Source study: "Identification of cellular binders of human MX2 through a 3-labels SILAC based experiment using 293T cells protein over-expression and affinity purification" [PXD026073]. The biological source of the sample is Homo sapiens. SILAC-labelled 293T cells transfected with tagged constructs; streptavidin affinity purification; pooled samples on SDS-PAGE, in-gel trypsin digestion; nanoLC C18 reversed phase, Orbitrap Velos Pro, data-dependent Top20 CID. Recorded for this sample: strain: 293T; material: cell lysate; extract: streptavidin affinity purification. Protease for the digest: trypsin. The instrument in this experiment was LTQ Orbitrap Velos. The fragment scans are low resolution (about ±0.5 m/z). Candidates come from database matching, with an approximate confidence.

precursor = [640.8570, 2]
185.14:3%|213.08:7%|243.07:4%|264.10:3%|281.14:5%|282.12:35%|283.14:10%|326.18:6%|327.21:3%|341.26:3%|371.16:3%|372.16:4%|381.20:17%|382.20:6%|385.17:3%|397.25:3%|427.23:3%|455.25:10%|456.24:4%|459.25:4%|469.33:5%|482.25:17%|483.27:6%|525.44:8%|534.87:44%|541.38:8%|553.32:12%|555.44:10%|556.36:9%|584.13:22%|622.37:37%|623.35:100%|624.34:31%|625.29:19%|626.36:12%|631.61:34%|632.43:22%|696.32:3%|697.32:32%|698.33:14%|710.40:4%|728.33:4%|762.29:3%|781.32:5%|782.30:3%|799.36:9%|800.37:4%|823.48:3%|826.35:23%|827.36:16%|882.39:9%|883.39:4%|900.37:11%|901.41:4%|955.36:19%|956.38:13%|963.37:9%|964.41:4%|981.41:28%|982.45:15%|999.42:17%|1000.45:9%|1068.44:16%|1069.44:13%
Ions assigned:
213.08 b2
264.10 y2-H2O
282.12 y2
326.18 b3
381.20 y3
382.20 y3 isotope
427.23 a4
455.25 b4
456.24 b4 isotope
482.25 y4
483.27 y4 isotope
534.87 y10^2
553.32 y5
584.13 b5
623.35 b6-H2O or y6-NH3
631.61 p-H2O^2
697.32 y7
698.33 y7 isotope
710.40 b7-H2O
728.33 b7
781.32 b8-H2O
782.30 b8-H2O isotope
799.36 b8
800.37 b8 isotope
826.35 y8
827.36 y8 isotope
882.39 b9-H2O
900.37 b9
901.41 b9 isotope
955.36 y9
956.38 y9 isotope
981.41 b10-H2O
982.45 b10-H2O isotope
999.42 b10
1000.45 b10 isotope
1068.44 y10
1069.44 y10 isotope
Proposed sequence: VLLEEGSATVPR[Label:13C(6)15N(4)] 99%
Modifications: a heavy SILAC label on R12; From protein: Interferon-induced GTP-binding protein Mx2 (MX2, P20592); Protein positions: 358-369; Protein's organism: Homo sapiens; Neutral mass: 1279.699 Da; Order not shown by the fragments: V1-L2, G6-S7, P11-R12